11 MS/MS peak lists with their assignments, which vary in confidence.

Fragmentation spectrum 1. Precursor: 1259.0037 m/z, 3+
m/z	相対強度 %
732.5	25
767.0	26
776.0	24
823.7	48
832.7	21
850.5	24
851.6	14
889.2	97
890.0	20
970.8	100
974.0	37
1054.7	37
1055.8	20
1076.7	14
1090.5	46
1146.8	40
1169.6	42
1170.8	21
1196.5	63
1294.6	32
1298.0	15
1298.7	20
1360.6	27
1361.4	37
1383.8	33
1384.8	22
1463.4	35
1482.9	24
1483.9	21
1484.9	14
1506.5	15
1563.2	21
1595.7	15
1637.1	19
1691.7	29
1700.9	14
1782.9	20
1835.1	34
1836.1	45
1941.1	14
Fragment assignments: 1169.6 [y10], 1383.8 [y12], 1482.9 [y13], 1835.1 [y17], 732.5 [b11(2+)], 776.0 [b12(2+)], 832.7 [b13(2+)], 889.2 [b14(2+)], 970.8 [b15(2+)], 1090.5 [b18(2+)], 1146.8 [b19(2+)], 1196.5 [b20(2+)], 1360.6 [b23(2+)], 1506.5 [b26(2+)], 1563.2 [b27(2+)], 1691.7 [b29-H2O(2+)], 850.5 [y7 or b6], 1054.7 [y9 or b17(2+)], 1170.8 [y10+i], 1384.8 [y12+i], 1483.9 [y13+i], 1836.1 [y17+i]
Assignment: (+229.16)-HPGVTEQNEELSILYPAAIVTIDGFSLFQSLR via the M+1 peak (toss-up); (+229.16)-HPGVTEQN(+0.98)EELSILYPAAIVTIDGFSLFQSLR (long shot); (+229.16)-HPGVTEQ(+0.98)NEELSILYPAAIVTIDGFSLFQSLR (long shot)

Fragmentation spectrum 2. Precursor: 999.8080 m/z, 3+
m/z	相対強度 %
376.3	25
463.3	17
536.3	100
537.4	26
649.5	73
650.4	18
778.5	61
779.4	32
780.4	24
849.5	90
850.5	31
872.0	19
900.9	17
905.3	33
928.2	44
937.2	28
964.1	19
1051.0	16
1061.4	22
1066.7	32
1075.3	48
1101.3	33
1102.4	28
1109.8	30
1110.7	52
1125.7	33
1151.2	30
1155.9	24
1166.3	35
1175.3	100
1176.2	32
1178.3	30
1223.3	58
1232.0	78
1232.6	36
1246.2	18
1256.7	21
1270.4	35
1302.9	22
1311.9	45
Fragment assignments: 376.3 [y1], 536.3 [y2], 649.5 [y3], 778.5 [y4], 849.5 [y5], 1125.7 [y7], 1256.7 [y8], 1061.4 [y16(2+)], 1109.8 [y17(2+)], 1178.3 [y18(2+)], 1270.4 [y20(2+)], 937.2 [b18(2+)], 1075.3 [b20(2+)], 1110.7 [b21(2+)], 1175.3 [b22(2+)], 1232.0 [b23(2+)], 1311.9 [b24(2+)], 1302.9 [b24-H2O(2+) or b24-NH3(2+)], 537.4 [y2+i], 650.4 [y3+i], 779.4 [y4+i]
Assignment: TSAAQAIHPGC(+57.02)GFLSENMEFAELC(+57.02)K(+229.16) (near certain)
Calculated mass: 2996.4033 Da
Mass error: -0.4 ppm

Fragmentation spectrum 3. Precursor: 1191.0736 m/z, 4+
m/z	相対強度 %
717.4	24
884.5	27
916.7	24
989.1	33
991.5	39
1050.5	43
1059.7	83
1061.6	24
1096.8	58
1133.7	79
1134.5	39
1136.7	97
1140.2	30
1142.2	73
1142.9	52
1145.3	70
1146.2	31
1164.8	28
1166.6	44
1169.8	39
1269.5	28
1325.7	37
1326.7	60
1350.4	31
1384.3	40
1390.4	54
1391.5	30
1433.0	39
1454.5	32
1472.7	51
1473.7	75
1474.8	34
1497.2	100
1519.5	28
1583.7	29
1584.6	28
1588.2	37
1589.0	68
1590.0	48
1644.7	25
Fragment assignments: 1133.7 [y9], 1472.7 [y12], 1269.5 [y19(2+)], 884.5 [y20(3+)], 1433.0 [y22(2+)], 1588.2 [y25(2+)], 717.4 [b4], 1583.7 [b11], 1390.4 [b20(2+)], 1166.6 [b26(3+)], 916.7 [y21-H2O(3+)], 1134.5 [y9+i], 1584.6 [b11+i]
Assignment: (+229.16)-NMIENSMFEEEPDVVDLAK(+229.16)EPC(+57.02)LHPLEPDEVEYEPR via the M+3 peak (toss-up); (+229.16)-NMIEN(+0.98)SMFEEEPDVVDLAK(+229.16)EPC(+57.02)LHPLEPDEVEYEPR via the M+2 peak (toss-up); (+229.16)-N(+0.98)MIENSMFEEEPDVVDLAK(+229.16)EPC(+57.02)LHPLEPDEVEYEPR via the M+2 peak (long shot)
The extra dalton could be deamidation or an isotope peak.

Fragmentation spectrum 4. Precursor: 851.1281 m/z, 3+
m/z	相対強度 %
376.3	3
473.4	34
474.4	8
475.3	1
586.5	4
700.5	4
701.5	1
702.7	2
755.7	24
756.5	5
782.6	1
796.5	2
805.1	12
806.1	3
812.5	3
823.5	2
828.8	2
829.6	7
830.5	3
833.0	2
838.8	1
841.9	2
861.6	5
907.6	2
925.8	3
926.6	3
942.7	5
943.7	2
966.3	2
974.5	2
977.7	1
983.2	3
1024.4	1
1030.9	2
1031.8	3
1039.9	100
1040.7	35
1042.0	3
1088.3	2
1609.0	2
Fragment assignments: 376.3 [y1], 473.4 [y2], 586.5 [y3], 700.5 [y4], 829.6 [y5], 942.7 [y6], 755.7 [b12(2+)], 805.1 [b13(2+)], 861.6 [b14(2+)], 983.2 [b16(2+)], 1039.9 [b17(2+)], 1088.3 [b18(2+)], 812.5 [y5-NH3], 474.4 [y2+i], 701.5 [y4+i], 830.5 [y5+i], 943.7 [y6+i]
Assignment: (+229.16)-ILDMGFADTMNAVIENLPK(+229.16) via the M+1 peak (very likely)
Calculated mass: 2549.3639 Da

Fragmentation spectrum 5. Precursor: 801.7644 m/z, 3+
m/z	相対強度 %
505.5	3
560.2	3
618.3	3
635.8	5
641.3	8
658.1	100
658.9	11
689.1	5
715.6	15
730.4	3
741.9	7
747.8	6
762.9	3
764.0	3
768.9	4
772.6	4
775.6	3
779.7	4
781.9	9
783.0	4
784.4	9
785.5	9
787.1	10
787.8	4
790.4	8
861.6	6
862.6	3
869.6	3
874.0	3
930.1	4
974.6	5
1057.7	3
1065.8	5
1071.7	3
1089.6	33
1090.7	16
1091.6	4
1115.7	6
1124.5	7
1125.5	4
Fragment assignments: 641.3 [y6], 658.1 [y14(2+)], 715.6 [y15(2+)], 618.3 [b4], 790.4 [b6], 861.6 [b7], 974.6 [b8], 1089.6 [b9], 862.6 [b7+i], 1090.7 [b9+i]
Assignment: (+229.16)-TSSIATALN(+0.98)TSGAGGSRPAQAVR (very likely)
Calculated mass: 2402.2717 Da
Mass error: -0.1 ppm

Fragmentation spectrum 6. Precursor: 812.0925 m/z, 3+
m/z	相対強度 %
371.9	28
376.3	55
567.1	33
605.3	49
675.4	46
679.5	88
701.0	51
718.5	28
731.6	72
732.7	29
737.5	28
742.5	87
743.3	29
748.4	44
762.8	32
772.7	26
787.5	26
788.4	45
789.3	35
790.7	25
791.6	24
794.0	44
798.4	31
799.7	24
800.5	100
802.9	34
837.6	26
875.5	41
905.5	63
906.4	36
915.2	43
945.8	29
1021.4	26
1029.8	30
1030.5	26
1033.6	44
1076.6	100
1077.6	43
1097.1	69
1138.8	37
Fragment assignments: 376.3 [y1], 605.3 [y3], 742.5 [y4], 371.9 [y4(2+)], 905.5 [y5], 1033.6 [y6], 567.1 [y7(2+)], 679.5 [y9(2+)], 945.8 [y14(2+)], 675.4 [b4], 788.4 [b5], 875.5 [b6], 1076.6 [b8], 701.0 [b11(2+)], 915.2 [b14(2+)], 1029.8 [b16(2+)], 837.6 [b13-H2O(2+)], 743.3 [y4+i], 906.4 [y5+i], 1077.6 [b8+i]
Assignment: (+229.16)-SLNMISSNPQVQYHNDK(+229.16) via the M+1 peak (near certain)
Calculated mass: 2432.2524 Da

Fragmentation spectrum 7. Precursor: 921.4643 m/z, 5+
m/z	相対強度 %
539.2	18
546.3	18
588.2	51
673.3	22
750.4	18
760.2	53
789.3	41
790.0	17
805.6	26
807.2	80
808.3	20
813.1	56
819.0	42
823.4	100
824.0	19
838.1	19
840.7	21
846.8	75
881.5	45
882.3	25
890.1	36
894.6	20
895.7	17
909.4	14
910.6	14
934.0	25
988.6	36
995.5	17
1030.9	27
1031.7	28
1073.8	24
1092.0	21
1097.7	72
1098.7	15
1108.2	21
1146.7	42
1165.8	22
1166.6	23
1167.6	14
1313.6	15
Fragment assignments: 546.3 [y5], 750.4 [y7], 807.2 [y8], 995.5 [y10], 1166.6 [y12], 1313.6 [y13], 881.5 [b11(2+)], 813.1 [b19(3+)], 846.8 [b20(3+)], 934.0 [b22(3+)], 988.6 [b23(3+)], 1073.8 [b25(3+)], 1097.7 [b26(3+)], 1146.7 [b27(3+)], 808.3 [y8+i], 1167.6 [y12+i]
Assignment: (+229.16)-TK(+229.16)K(+229.16)PGAGDTAFPGTGGFSATFDYQQAFGNSTGGFDGQAR via the M+1 peak (very likely)
Calculated mass: 4601.2820 Da

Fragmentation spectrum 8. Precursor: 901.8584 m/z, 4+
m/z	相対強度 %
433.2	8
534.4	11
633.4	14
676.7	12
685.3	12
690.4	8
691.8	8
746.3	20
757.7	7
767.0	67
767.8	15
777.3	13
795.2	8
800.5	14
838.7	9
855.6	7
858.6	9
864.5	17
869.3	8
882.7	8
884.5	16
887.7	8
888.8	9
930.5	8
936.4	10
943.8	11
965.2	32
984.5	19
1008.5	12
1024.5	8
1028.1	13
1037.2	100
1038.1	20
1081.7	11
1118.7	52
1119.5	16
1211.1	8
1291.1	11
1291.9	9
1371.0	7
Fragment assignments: 633.4 [y11(2+)], 676.7 [y12(2+)], 800.5 [y14(2+)], 936.4 [y17(2+)], 1008.5 [y19(2+)], 1037.2 [y20(2+)], 691.8 [y20(3+)], 1118.7 [y21(2+)], 1211.1 [y23(2+)], 1291.1 [y24(2+)], 1371.0 [y25(2+)], 690.4 [b5], 777.3 [b6], 1024.5 [b8], 767.0 [b12(2+)], 930.5 [b17-H2O(2+)], 864.5 [b7 or y15(2+)], 965.2 [y8 or y18(2+)]
Assignment: (+229.16)-TGSSQSSC(+57.02)C(+57.02)GQYGSGGSQSC(+57.02)SN(+0.98)GQHEYGSC(+57.02)GR (likely); (+229.16)-TGSSQSSC(+57.02)C(+57.02)GQYGSGGSQSC(+57.02)SNGQ(+0.98)HEYGSC(+57.02)GR (long shot)
Localization is not certain.

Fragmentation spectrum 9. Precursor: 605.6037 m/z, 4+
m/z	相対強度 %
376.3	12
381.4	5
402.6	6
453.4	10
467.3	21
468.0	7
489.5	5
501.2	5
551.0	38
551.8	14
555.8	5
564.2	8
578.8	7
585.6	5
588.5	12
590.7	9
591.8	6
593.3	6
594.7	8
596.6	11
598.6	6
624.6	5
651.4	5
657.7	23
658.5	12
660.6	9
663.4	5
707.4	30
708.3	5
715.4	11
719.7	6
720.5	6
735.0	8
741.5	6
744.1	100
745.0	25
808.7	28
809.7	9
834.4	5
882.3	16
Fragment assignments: 376.3 [y1], 489.5 [y2], 551.0 [y7(2+)], 715.4 [y10(2+)], 744.1 [y11(2+)], 808.7 [y12(2+)], 882.3 [y13(2+)], 588.5 [y13(3+)], 467.3 [b6(2+)], 660.6 [b10(2+)]
Assignment: AEVK(+229.16)FEGDTLVNRIELK(+229.16) (near certain)
Calculated mass: 2418.3888 Da
Mass error: -1.3 ppm

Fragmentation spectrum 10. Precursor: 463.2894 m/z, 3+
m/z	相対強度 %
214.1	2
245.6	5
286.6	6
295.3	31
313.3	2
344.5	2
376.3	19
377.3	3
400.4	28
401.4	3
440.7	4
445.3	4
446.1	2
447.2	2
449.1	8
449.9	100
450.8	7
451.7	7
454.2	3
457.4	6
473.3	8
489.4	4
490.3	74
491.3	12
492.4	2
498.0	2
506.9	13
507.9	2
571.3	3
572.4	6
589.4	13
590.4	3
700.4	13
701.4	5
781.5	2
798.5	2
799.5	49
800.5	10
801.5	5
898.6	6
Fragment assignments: 376.3 [y1], 491.3 [y2], 490.3 [b2], 700.4 [b4], 473.3 [y2-H2O], 572.4 [y3-H2O], 449.1 [y6(2+) or b6(2+)], 377.3 [y1+i], 492.4 [y2+i], 701.4 [b4+i]
Assignment: (+229.16)-YPPLPVDK(+229.16) via the M+1 peak (very likely)
Calculated mass: 1385.8324 Da

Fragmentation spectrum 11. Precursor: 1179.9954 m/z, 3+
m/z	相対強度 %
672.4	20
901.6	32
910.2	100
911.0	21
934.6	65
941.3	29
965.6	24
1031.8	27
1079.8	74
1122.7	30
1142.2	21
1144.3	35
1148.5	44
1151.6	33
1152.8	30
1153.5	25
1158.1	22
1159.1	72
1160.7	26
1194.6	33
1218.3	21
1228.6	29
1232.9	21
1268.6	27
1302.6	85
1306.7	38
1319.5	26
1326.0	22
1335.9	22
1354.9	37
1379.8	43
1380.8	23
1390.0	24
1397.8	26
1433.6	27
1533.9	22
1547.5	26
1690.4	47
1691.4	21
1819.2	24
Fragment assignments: 934.6 [y6], 1819.2 [y12], 910.2 [y12(2+)], 1079.8 [y15(2+)], 1144.3 [y16(2+)], 1268.6 [y18(2+)], 1390.0 [y21(2+)], 1433.6 [y22(2+)], 672.4 [b4], 901.6 [b7], 1379.8 [b11], 1194.6 [b18(2+)], 1302.6 [b20(2+)], 965.6 [y13-H2O(2+)], 1380.8 [b11+i]
Assignment: (+229.16)-LESLSAATTFEPLEPVK(+229.16)DTDIQGFLK(+229.16) via the M+1 peak (likely)

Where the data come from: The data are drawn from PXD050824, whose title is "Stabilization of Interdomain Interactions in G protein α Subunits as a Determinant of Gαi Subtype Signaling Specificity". Sample from Homo sapiens. Protein digestion was performed with trypsin. Spectra from Orbitrap Fusion, fragmentation method CID. Fragments were measured at unit resolution, so match them within 0.5 m/z.